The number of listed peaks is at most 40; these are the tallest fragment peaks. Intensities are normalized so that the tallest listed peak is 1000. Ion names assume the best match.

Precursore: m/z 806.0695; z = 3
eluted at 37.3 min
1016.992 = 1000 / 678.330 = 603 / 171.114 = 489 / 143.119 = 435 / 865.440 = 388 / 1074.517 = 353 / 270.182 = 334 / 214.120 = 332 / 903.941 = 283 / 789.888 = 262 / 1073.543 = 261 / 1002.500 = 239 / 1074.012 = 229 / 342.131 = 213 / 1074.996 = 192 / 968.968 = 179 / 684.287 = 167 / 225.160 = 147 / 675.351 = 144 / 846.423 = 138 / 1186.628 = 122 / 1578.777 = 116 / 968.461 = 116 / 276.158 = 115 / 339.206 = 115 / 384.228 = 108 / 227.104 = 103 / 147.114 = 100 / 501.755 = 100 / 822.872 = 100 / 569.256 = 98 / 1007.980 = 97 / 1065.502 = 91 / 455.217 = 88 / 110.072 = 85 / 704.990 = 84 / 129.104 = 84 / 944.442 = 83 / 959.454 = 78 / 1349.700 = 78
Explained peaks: imm. H at 110.07 | y1-H2O at 129.10 | a2 at 143.12 | y1 at 147.11 | b2 at 171.11 | internal VN at 214.12 | internal PE at 227.10 | b3 at 270.18 | y2 at 276.16 | internal PED at 342.13 | b4 at 384.23 | internal PEDI at 455.22 | y9^2 at 501.76 | internal PEDIN at 569.26 | y12^2 at 675.35 | internal PEDIND at 684.29 | y14^2 at 789.89 | y15^2 at 846.42 | y8 at 865.44 | y16^2 at 903.94 | y17-H2O^2 at 959.45 | y17^2 at 968.46 | y17^2 iso1 at 968.97 | y9 at 1002.50 | y18-H2O^2 at 1007.98 | y18^2 at 1016.99 | y19-NH3^2 at 1065.50 | y10 at 1073.54 | y19^2 at 1074.01 | y19^2 iso1 at 1074.52 | y11 at 1186.63 | y12 at 1349.70 | y14 at 1578.78
Call: GLVNPEDINDYLAHGGYQALEK
How sure: 0.99
Chemical formula: C107H162N28O36
Monoisotopic mass: 2415.1707 Da
Matched intensity: 84%
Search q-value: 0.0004
From protein: NADH-quinone oxidoreductase subunit F (SAMN02745219_02957, A0A1M6KRM0)
Residues: 153-174
Neutral mass: 2415.187 Da
Residues whose order the peaks leave open: G1-L2, N9-D10, G15-L20

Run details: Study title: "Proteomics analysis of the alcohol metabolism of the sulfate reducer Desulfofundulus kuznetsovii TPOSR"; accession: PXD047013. This one is from Desulfofundulus sp. TPOSR. Sample details: strain: TPOSR (DSM 110707); genome: GCF_011393055.1; material: cells; time: mid-exponential phase. The protease used was trypsin. Fragmentation: HCD; instrument: Orbitrap Exploris 480.